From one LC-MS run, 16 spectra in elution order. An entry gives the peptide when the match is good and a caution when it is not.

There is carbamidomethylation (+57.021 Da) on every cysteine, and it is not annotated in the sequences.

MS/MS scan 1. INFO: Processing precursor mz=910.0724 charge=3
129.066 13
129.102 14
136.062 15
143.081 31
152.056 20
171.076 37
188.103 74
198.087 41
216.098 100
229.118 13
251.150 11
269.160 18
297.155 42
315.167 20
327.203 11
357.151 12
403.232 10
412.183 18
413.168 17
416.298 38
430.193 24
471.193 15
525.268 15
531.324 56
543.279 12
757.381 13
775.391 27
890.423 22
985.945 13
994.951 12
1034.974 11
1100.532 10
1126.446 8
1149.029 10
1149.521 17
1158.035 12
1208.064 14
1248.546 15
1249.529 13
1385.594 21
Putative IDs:
* NTVDLVNTHHLHSSS(+79.97)DDEDDRLK selected as M+1, doubtful
* NTVDLVNTHHLHSS(+79.97)SDDEDDRLK selected as M+1, doubtful
* NTVDLVNTHHLHS(+79.97)SSDDEDDRLK selected as M+1, doubtful
Protein match: Serine/threonine-protein phosphatase 6 regulatory subunit 1 (Ppp6r1, Q7TSI3)
Position in protein: 517-539
Ions assigned, assuming the first: 129.102 (y1-H2O), 188.103 (a2), 198.087 (b2-H2O), 216.098 (b2), 229.118 (internal DL), 251.150 (internal HL), 297.155 (b3-H2O), 315.167 (b3), 327.203 (internal LVN), 412.183 (b4-H2O), 413.168 (b4-NH3), 416.298 (y3), 430.193 (b4), 525.268 (b5-H2O), 531.324 (y4), 543.279 (b5), 757.381 (y6-H2O), 775.391 (y6), 890.423 (y7), 1100.532 (y19-H3PO4++), 1149.521 (y19++), 1158.035 (y20-H3PO4++), 1248.546 (y11-H3PO4), 1385.594 (y12-H3PO4)

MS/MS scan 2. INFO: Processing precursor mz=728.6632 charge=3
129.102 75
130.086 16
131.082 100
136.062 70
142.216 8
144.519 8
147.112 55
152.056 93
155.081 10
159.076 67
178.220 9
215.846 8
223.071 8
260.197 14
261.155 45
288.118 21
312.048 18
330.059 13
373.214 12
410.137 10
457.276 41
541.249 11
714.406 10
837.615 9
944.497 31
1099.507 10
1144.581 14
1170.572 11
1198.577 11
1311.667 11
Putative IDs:
* SAEES(+79.97)PSGTLEATEKEPVNK selected as M+1, leaning
* SAEESPS(+79.97)GTLEATEKEPVNK selected as M+1, doubtful
* SAEESPSGT(+79.97)LEATEKEPVNK selected as M+1, doubtful
Ions assigned, assuming the first: 129.102 (y1-H2O), 130.086 (y1-NH3), 131.082 (y2++), 147.112 (y1), 159.076 (b2), 261.155 (y2), 288.118 (b3), 457.276 (y4), 714.406 (y6), 944.497 (y8), 1144.581 (y10)

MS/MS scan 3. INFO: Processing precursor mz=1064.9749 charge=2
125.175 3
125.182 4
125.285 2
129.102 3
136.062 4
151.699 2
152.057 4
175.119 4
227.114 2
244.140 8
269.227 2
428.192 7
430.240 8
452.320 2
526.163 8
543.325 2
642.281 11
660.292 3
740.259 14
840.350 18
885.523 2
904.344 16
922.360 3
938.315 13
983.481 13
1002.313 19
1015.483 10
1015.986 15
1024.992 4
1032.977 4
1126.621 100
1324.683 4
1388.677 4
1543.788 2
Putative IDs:
* SRS(+79.97)DVDM(+15.99)DPGSATAVLGPTR selected as M+1, fairly confident
Matched intensity: 73%
Backbone bonds with an ion: 8 of 19
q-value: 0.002
Ions assigned: 175.119 (y1), 227.114 (b2-NH3), 244.140 (b2), 428.192 (b4-H3PO4), 430.240 (y4), 526.163 (b4), 543.325 (y5), 642.281 (b6-H3PO4), 740.259 (b6), 885.523 (y9), 904.344 (b8-H3PO4), 1002.313 (b8), 1015.483 (parent-H3PO4++), 1015.986 (parent-H3PO4++ isotope), 1126.621 (y12), 1324.683 (y14-CH4SO), 1388.677 (y14)

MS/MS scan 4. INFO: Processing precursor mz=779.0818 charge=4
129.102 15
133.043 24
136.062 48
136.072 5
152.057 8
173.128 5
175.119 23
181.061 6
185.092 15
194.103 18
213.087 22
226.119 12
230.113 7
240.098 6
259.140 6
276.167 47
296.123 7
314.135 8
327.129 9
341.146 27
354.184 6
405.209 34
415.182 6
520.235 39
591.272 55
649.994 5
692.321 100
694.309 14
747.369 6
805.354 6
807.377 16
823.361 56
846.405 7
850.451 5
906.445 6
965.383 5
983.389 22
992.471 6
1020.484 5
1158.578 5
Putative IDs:
* S(+79.97)QEMVHLVNKEPSETPDQCMTADETR selected as M+1, confident
Matched intensity: 78%
Backbone bonds with an ion: 8 of 25
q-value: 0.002
Protein match: CD44 antigen (Cd44, P15379)
Position in protein: 742-767
Ions assigned: 133.043 (C(cam) immonium), 175.119 (y1), 185.092 (internal PS), 194.103 (y3-H2O++), 213.087 (internal PD), 259.140 (y2-NH3), 276.167 (y2), 296.123 (internal EPS-H2O), 314.135 (internal EPS), 327.129 (b3-H3PO4), 341.146 (internal PDQ), 405.209 (y3), 415.182 (internal PSET), 520.235 (y4), 591.272 (y5), 692.321 (y6), 805.354 (y7-H2O), 807.377 (b7-H3PO4), 823.361 (y7), 846.405 (b15-H3PO4++), 906.445 (b8-H3PO4), 965.383 (y8-H2O), 983.389 (y8), 1020.484 (b9-H3PO4)

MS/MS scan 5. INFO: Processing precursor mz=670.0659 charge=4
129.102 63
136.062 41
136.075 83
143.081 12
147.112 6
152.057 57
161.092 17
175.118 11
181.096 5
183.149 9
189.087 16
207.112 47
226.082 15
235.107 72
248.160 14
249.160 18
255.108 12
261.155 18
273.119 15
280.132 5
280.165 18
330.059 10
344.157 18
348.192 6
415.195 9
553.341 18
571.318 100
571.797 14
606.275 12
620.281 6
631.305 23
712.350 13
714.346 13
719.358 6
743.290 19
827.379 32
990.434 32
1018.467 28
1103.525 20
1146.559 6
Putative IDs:
* TSSDHTNPTS(+79.97)PLLVKPSDLSEENK selected as M+1, leaning
* TSSDHTNPT(+79.97)SPLLVKPSDLSEENK selected as M+1, doubtful
Protein match: RalBP1-associated Eps domain-containing protein 1 (Reps1, O54916)
Position in protein: 473-496
Ions assigned, assuming the first: 129.102 (y1-H2O), 147.112 (y1), 161.092 (a2), 189.087 (b2), 261.155 (y2), 606.275 (y5), 719.358 (y6), 743.290 (b7), 1018.467 (y9), 1146.559 (y10)

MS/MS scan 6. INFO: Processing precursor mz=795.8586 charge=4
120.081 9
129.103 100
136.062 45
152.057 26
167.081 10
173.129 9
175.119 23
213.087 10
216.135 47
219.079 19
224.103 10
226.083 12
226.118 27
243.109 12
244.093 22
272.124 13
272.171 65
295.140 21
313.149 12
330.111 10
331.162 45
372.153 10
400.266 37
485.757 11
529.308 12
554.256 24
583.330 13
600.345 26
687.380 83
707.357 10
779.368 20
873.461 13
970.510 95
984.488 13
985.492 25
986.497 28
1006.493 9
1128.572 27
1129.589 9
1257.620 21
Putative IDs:
* SKDPGS(+79.97)PQLNQEAM(+15.99)ADGVEGTPWSAEKPR selected as M+2, fairly confident
Matched intensity: 67%
Backbone bonds with an ion: 13 of 28
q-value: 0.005
Protein match: CapZ-interacting protein (Rcsd1, Q3UZA1)
Position in protein: 211-239
Ions assigned: 175.119 (y1), 213.087 (internal DP), 216.135 (b2), 219.079 (internal AM(+15.99)), 226.118 (internal PQ), 243.109 (internal NQ), 244.093 (internal ADG), 272.124 (internal DGV), 272.171 (y2), 313.149 (b3-H2O), 331.162 (b3), 372.153 (internal NQE), 400.266 (y3), 485.757 (y8++), 529.308 (y4), 554.256 (b6-H3PO4), 600.345 (y5), 687.380 (y6), 707.357 (y13++), 779.368 (b8-H3PO4), 873.461 (y7), 970.510 (y8), 1006.493 (b10-H3PO4), 1128.572 (y10), 1257.620 (y11)

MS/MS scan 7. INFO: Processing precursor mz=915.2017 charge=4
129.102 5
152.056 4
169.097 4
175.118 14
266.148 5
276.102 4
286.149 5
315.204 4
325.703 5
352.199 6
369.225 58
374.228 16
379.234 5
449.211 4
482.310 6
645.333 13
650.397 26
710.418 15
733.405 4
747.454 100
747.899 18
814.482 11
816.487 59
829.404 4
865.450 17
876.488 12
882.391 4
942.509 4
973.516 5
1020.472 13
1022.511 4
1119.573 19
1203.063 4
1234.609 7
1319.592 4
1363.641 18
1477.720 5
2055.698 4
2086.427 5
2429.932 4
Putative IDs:
* REYPVPSLPTRQS(+79.97)PLQNHLEDNEEPPALPPR selected as M+1, fairly confident
* REYPVPSLPT(+79.97)RQSPLQNHLEDNEEPPALPPR selected as M+1, doubtful
Matched intensity: 65%
Backbone bonds with an ion: 15 of 30
Protein match: Hematopoietic lineage cell-specific protein (Hcls1, P49710)
Position in protein: 321-351
Ions assigned, assuming the first: 169.097 (internal PA), 175.118 (y1), 266.148 (internal PPA), 286.149 (b2), 325.703 (y6++), 352.199 (y3-NH3), 369.225 (y3), 374.228 (y7++), 379.234 (internal PPAL), 449.211 (b3), 482.310 (y4), 645.333 (b5), 650.397 (y6), 747.454 (y7), 829.404 (b7), 876.488 (y8), 942.509 (b8), 973.516 (b17-H3PO4++), 1022.511 (b17++), 1119.573 (y10), 1234.609 (y11), 1363.641 (y12)

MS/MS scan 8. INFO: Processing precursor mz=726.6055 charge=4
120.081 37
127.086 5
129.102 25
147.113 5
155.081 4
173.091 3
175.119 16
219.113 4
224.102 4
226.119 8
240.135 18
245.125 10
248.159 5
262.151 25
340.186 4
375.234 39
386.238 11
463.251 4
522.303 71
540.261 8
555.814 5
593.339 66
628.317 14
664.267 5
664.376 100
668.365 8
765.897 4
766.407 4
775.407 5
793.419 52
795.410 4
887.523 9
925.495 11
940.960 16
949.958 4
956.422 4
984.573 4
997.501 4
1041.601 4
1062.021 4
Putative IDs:
* KEKPELAEPSHLNGPS(+79.97)SDLEAAFLSR selected as M+1, tentative
* KEKPELAEPSHLNGPSS(+79.97)DLEAAFLSR selected as M+1, tentative
* KEKPELAEPS(+79.97)HLNGPSSDLEAAFLSR selected as M+1, doubtful
Protein match: Serine/threonine-protein kinase WNK1 (Wnk1, P83741)
Position in protein: 1991-2016
Ions assigned, assuming the first: 120.081 (F immonium), 127.086 (internal GP-CO), 155.081 (internal GP), 175.119 (y1), 219.113 (internal AF), 240.135 (b2-H2O), 245.125 (y2-NH3), 262.151 (y2), 340.186 (internal PEL), 375.234 (y3), 386.238 (b3), 463.251 (b8++), 522.303 (y4), 540.261 (internal PELAE), 593.339 (y5), 664.376 (y6), 765.897 (b14++), 775.407 (y7-H2O), 793.419 (y7), 925.495 (b8), 949.958 (b18-H3PO4++)

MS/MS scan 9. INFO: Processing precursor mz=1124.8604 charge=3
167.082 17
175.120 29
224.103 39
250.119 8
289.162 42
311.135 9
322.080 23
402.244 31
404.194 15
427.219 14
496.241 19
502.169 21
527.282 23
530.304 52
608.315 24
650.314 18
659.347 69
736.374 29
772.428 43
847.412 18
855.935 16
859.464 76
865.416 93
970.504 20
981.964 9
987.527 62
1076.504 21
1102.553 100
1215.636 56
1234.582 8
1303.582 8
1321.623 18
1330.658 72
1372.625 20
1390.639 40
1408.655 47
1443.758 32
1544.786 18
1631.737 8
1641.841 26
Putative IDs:
* VTNGVHQEPNTGSSPGS(+79.97)PTLDIDQSIEQLNR selected as M+2, confident
Matched intensity: 85%
Backbone bonds with an ion: 21 of 30
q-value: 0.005
Protein match: Tensin-3 (Tns3, Q5SSZ5)
Position in protein: 674-704
Ions assigned: 175.120 (y1), 289.162 (y2), 322.080 (internal PGS(+79.97)), 402.244 (y3), 427.219 (internal PTLD), 530.304 (y4), 608.315 (b6), 659.347 (y5), 736.374 (b7), 772.428 (y6), 847.412 (b8-H2O), 855.935 (y15-H3PO4++), 859.464 (y7), 865.416 (b8), 970.504 (y8-NH3), 981.964 (y17++), 987.527 (y8), 1076.504 (b10), 1102.553 (y9), 1215.636 (y10), 1234.582 (b12), 1321.623 (b13), 1330.658 (y11), 1390.639 (b14-H2O), 1408.655 (b14), 1443.758 (y12), 1544.786 (y13), 1631.737 (b17-H3PO4), 1641.841 (y14)

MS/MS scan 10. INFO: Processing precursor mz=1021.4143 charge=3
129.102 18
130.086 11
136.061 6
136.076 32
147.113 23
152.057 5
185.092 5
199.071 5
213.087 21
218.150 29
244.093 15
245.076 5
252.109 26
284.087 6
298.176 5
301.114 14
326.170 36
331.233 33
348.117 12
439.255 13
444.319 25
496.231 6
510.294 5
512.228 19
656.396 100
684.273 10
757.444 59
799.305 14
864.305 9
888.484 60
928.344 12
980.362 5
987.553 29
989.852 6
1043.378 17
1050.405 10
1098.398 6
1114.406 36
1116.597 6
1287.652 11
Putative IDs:
* HNM(+15.99)IGDDEDAYS(+79.97)DSEGNEVMTPDILAK, tentative
* HNM(+15.99)IGDDEDAYSDS(+79.97)EGNEVMTPDILAK, tentative
Ions assigned, assuming the first: 129.102 (y1-H2O), 130.086 (y1-NH3), 136.076 (Y immonium), 147.113 (y1), 185.092 (internal PD-CO), 213.087 (internal PD), 218.150 (y2), 244.093 (internal NE), 245.076 (internal DE), 252.109 (b2), 301.114 (internal EGN), 326.170 (internal PDI), 331.233 (y3), 439.255 (internal PDIL), 444.319 (y4), 510.294 (internal PDILA), 512.228 (b4), 656.396 (y6), 684.273 (b6), 757.444 (y7), 799.305 (b7), 888.484 (y8), 928.344 (b8), 987.553 (y9), 1043.378 (b9), 1050.405 (b10-CH4SO), 1114.406 (b10), 1116.597 (y10), 1287.652 (y12)

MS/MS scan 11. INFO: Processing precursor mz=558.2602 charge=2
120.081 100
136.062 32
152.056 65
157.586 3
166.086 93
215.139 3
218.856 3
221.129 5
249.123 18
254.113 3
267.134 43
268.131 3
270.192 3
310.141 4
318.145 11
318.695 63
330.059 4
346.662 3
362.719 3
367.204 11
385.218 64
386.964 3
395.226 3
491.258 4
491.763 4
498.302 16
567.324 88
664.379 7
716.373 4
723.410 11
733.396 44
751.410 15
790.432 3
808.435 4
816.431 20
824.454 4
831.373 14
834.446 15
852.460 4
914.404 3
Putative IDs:
* RIDIS(+79.97)PSTF, confident
Matched intensity: 59%
Backbone bonds with an ion: 5 of 8
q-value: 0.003
Protein match: Thyroid hormone receptor-associated protein 3 (Thrap3, Q569Z6)
Position in protein: 675-683
Ions assigned: 120.081 (F immonium), 166.086 (y1), 249.123 (y2-H2O), 267.134 (y2), 270.192 (b2), 367.204 (b3-H2O), 385.218 (b3), 498.302 (b4), 567.324 (b5-H3PO4), 664.379 (b6-H3PO4), 751.410 (b7-H3PO4), 831.373 (b7-H2O), 852.460 (b8-H3PO4)

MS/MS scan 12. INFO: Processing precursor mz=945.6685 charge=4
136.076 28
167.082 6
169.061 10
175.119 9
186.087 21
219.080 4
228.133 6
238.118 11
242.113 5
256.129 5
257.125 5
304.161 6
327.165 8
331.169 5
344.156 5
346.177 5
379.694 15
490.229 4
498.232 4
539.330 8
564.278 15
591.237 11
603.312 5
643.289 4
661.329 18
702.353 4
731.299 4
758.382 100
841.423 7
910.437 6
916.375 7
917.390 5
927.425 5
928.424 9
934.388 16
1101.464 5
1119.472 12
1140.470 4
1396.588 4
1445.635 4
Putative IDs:
* GQPGSAYDGTGQPSAAYLSMSQGAVANANST(+79.97)PPPYER selected as M+2, leaning
* GQPGSAYDGTGQPSAAYLSMSQGAVANANS(+79.97)TPPPYER selected as M+2, doubtful
Protein match: RNA-binding protein 14 (Rbm14, Q8C2Q3)
Position in protein: 542-578
Ions assigned, assuming the first: 136.076 (Y immonium), 169.061 (b2-NH3), 175.119 (y1), 186.087 (b2), 219.080 (internal SM), 228.133 (internal GAV), 238.118 (internal PSA-H2O), 242.113 (internal PGS), 256.129 (internal PSA), 257.125 (internal QGA), 304.161 (y2), 327.165 (internal PSAA), 331.169 (y5++), 344.156 (internal GTGQ), 379.694 (y6++), 490.229 (internal PSAAY), 498.232 (b6), 564.278 (y4), 591.237 (internal PGSAYD), 603.312 (internal PSAAYL), 643.289 (b7-H2O), 661.329 (y5), 758.382 (y6), 841.423 (y7-H3PO4), 916.375 (b10-H2O), 934.388 (b10), 1101.464 (b12-H2O), 1119.472 (b12), 1140.470 (y9), 1396.588 (y12), 1445.635 (b16)

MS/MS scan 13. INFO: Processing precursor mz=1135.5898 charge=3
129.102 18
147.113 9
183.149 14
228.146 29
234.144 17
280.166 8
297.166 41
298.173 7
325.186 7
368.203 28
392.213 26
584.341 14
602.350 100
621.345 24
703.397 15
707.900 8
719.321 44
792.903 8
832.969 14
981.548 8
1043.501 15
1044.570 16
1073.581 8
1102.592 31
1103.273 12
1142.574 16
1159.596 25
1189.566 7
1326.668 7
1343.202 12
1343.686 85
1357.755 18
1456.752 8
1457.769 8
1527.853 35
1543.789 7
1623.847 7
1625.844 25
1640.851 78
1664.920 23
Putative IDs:
* RAS(+79.97)AGPVPGAVVIAEGLHPSLPSPTGNSTPLGTSK selected as M+2, confident
Matched intensity: 86%
Backbone bonds with an ion: 17 of 34
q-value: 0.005
Protein match: TBC1 domain family member 10B (Tbc1d10b, Q8BHL3)
Position in protein: 671-705
Ions assigned: 129.102 (y1-H2O), 147.113 (y1), 228.146 (b2), 234.144 (y2), 297.166 (b3-H3PO4), 325.186 (internal AGPV), 368.203 (b4-H3PO4), 392.213 (y4), 584.341 (y6-H2O), 602.350 (y6), 621.345 (b7-H3PO4), 703.397 (y7), 707.900 (b16-H3PO4++), 719.321 (b7), 832.969 (b18-H3PO4++), 981.548 (b21-H3PO4++), 1043.501 (b11), 1073.581 (b23-H3PO4++), 1142.574 (b12), 1159.596 (y12), 1326.668 (b14), 1343.686 (y14), 1357.755 (b15-H3PO4), 1456.752 (y15), 1527.853 (b17-H3PO4), 1543.789 (y16), 1623.847 (y34++), 1625.844 (b17), 1640.851 (y17), 1664.920 (b18-H3PO4)

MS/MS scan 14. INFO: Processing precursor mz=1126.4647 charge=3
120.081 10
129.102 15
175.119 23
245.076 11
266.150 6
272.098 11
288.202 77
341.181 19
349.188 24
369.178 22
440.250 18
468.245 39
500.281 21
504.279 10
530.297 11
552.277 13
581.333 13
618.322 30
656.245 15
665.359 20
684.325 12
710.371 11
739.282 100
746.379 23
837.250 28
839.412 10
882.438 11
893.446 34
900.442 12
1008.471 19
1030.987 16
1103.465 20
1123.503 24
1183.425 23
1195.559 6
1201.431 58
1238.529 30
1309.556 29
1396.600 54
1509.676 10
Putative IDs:
* CDGS(+79.97)PRTPPST(+79.97)PPATANLSADDDFQNTDLR selected as M+1, doubtful
* CDGS(+79.97)PRT(+79.97)PPSTPPATANLSADDDFQNTDLR selected as M+1, doubtful
* CDGSPRT(+79.97)PPST(+79.97)PPATANLSADDDFQNTDLR selected as M+1, doubtful
* CDGS(+79.97)PRTPPS(+79.97)TPPATANLSADDDFQNTDLR selected as M+1, doubtful
Ions assigned, assuming the first: 120.081 (F immonium), 175.119 (y1), 266.150 (internal PPA), 288.202 (y2), 341.181 (internal PATA), 504.279 (y4), 552.277 (internal PPATAN), 618.322 (y5), 746.379 (y6), 837.250 (b7-NH3), 893.446 (y7), 1008.471 (y8), 1030.987 (y19++), 1123.503 (y9), 1238.529 (y10), 1309.556 (y11), 1396.600 (y12), 1509.676 (y13)

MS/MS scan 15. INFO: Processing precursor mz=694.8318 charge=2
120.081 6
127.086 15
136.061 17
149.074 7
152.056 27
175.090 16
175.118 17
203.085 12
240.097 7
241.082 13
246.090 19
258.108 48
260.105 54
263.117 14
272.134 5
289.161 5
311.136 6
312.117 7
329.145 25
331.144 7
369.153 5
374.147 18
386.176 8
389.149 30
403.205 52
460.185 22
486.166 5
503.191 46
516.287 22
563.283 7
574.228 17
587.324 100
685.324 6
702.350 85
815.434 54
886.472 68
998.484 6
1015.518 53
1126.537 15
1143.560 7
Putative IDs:
* (+43.01)-AMQEAIDAINNR, fairly confident
Matched intensity: 84%
Backbone bonds with an ion: 10 of 11
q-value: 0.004
Protein match: Kinesin-like protein KIF21B (Kif21b, Q9QXL1)
Position in protein: 441-452
Ions assigned: 175.118 (y1), 240.097 (internal QE-H2O), 246.090 (b2), 258.108 (internal QE), 260.105 (internal MQ), 272.134 (y2-NH3), 289.161 (y2), 311.136 (internal QEA-H2O), 329.145 (internal QEA), 374.147 (b3), 386.176 (y3-NH3), 389.149 (internal MQE), 403.205 (y3), 460.185 (internal MQEA), 486.166 (b4-NH3), 503.191 (b4), 516.287 (y4), 563.283 (y10-H2O++), 574.228 (b5), 587.324 (y5), 685.324 (y6-NH3), 702.350 (y6), 815.434 (y7), 886.472 (y8), 998.484 (y9-NH3), 1015.518 (y9), 1126.537 (y10-NH3)

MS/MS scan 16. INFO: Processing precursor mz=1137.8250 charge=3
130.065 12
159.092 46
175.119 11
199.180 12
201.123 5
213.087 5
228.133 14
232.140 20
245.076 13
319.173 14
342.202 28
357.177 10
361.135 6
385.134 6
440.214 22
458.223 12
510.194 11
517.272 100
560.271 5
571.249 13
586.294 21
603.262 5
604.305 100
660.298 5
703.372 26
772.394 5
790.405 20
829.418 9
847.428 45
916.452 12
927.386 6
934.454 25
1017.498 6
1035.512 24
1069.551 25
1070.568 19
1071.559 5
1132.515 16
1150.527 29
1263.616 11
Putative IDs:
* LLDMSSSQQDLSSWSS(+79.97)ADELDTSGSVSPTSGR selected as M+1, doubtful
* LLDMSSS(+79.97)QQDLSSWSSADELDTSGSVSPTSGR selected as M+1, doubtful
* LLDMSS(+79.97)SQQDLSSWSSADELDTSGSVSPTSGR selected as M+1, doubtful
* LLDMSSSQQDLSSWS(+79.97)SADELDTSGSVSPTSGR selected as M+1, doubtful
Ions assigned, assuming the first: 159.092 (W immonium), 175.119 (y1), 199.180 (a2), 201.123 (internal LS), 232.140 (y2), 245.076 (internal DE), 319.173 (y3), 342.202 (b3), 357.177 (internal QDL), 361.135 (internal DTSG), 517.272 (y5), 560.271 (b5), 586.294 (y6-H2O), 604.305 (y6), 703.372 (y7), 772.394 (y8-H2O), 790.405 (y8), 829.418 (y9-H2O), 847.428 (y9), 916.452 (y10-H2O), 934.454 (y10), 1017.498 (y11-H2O), 1035.512 (y11), 1132.515 (y12-H2O), 1150.527 (y12), 1263.616 (y13)

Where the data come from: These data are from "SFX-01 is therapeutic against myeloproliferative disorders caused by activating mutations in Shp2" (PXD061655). The biological source of the sample is Mus musculus. The study tests whether the sulforaphane complex SFX-01 inhibits hyperactive Shp2 in a Ptpn11 D61G mouse model of Noonan syndrome. For phosphoproteomics, CD11b+ myeloid bone marrow cells from wild-type or Ptpn11 D61G heterozygous mice were treated with PBS or 10 µM SFX-01 for 2 h, and their phosphopeptides were profiled. CD11b+ bone marrow cells lysed in 8 M urea with phosphatase inhibitors; 110 µg protein trypsin-digested; desalting and TiO2 phosphopeptide enrichment on AssayMAP Bravo; nanoLC (60 min gradient) on Q Exactive Plus, data-dependent top15. The sample: material: CD11b+ myeloid bone marrow cells; genotype: Ptpn11 D61G heterozygous; time: 2 h; medium: serum-free medium; extract: TiO2-enriched phosphopeptides. The peptides result from digestion with trypsin.